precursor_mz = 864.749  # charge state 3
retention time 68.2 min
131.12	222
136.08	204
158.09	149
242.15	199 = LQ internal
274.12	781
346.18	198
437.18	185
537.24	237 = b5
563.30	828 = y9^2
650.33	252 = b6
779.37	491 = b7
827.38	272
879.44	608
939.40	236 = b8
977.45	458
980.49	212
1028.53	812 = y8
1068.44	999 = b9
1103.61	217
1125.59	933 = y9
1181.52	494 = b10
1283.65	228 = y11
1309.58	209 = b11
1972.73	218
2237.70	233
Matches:
- GADVH[Carbamidomethyl]LEC[Carbamidomethyl]ELQGTPPFQVSWHK [speculative, 15%]
- [Carbamidomethyl]-GADVHLEC[Carbamidomethyl]ELQGTPPFQVSWHK [speculative, 15%]
- anything else [fair, 70%]
Observed mass: 2591.225 Da

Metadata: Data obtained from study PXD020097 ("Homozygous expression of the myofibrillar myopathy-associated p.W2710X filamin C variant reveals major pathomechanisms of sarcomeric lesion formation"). Sample species: Mus musculus. Experimental condition: material: soleus muscle fiber sarcoplasm, laser-microdissected; extract: tryptic digest. The proteins had been digested by trypsin. These spectra were measured on Q Exactive.